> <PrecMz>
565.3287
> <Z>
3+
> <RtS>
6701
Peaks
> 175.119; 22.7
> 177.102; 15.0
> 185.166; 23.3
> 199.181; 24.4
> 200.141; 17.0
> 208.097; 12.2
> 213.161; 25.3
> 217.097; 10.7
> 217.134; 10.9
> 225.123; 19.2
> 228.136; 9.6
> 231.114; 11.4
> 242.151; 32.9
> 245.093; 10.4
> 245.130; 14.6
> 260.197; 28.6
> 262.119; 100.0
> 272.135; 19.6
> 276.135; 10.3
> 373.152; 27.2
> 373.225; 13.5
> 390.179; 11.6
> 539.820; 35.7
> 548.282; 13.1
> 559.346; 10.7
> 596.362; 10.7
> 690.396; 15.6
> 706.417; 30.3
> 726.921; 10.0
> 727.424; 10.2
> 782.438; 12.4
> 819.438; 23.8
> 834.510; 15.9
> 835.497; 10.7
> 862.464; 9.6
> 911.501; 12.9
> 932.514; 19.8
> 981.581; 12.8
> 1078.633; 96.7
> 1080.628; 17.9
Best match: LQFNIPFKFGIEIK
Chance of being right: 0.99
Chemical formula: C84H128N18O19 | Theoretical neutral mass: 1692.9603 Da | Share of listed intensity explained: 44% | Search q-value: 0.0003 | Observed mass: 1692.964 Da | Order taken from the database: L1-Q2, F3-N4, G10-E12, I13-K14
Fragment matches: y9 (1078.633) | y9^2+ (539.820) | b2 (242.151) | y6 (706.417) | y2 (260.197) | b2-NH3 (225.123) | y7 (834.510) | int PFKFGI (690.396) | int PFK (373.225) | y8 (981.581) | y13-NH3^2+ (782.438) | int QFN (390.179) | y5 (559.346) | y10^2+ (596.362) | y12^2+ iso1 (727.424) | y12^2+ (726.921)

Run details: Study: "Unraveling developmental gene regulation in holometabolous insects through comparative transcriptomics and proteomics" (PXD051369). The sample material stems from Bombyx mori. Sample conditions: material: whole animal; time: pupa, day 3 post-pupation; stage: pupa. Proteins were cut into peptides with trypsin. Note that the data were acquired on Orbitrap Exploris 480 with HCD fragmentation.